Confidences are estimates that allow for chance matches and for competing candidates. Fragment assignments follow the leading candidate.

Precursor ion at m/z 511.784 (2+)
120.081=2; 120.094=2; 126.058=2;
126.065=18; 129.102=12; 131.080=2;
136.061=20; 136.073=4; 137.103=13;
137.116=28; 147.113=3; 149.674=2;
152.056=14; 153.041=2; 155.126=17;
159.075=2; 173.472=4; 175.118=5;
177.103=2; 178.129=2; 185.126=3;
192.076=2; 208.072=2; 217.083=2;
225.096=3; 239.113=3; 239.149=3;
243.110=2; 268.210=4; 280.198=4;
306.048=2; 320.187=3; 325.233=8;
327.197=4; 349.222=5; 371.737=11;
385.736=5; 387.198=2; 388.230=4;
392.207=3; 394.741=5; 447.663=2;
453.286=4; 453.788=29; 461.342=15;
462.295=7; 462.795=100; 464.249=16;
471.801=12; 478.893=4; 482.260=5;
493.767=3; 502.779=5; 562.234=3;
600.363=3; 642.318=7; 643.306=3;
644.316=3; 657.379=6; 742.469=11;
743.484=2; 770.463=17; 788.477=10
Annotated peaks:
ion	m/z
y1 +K[+8.0142]	155.126
y2 +L	268.210
y3 +G	325.233
y4 +K[+8.0142]	461.342
b2 +R[+10.0083]L	280.198
b4 +S[+79.9663]D	562.234
y1-H2O	137.116
b3-H3PO4	349.222
b4-H3PO4	464.249
b5-H3PO4	600.363
b6-H3PO4	657.379
b7-H3PO4	770.463
b7-H3PO4++	385.736
p-H3PO4++	462.795
p-H2O++	502.779
Suggested sequence: R[+10.0083]LS[+79.9663]DK[+8.0142]GLK[+8.0142], confident
Theoretical neutral mass: 1021.5532 Da
Matched intensity: 47%
From protein: Heterogeneous nuclear ribonucleoprotein U (HNRNPU, Q00839)
Location: 24-31
Taxon: Homo sapiens

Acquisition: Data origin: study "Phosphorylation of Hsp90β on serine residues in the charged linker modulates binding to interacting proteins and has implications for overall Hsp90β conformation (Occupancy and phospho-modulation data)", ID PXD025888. Biological source: Homo sapiens. The peptides were measured on Orbitrap Fusion.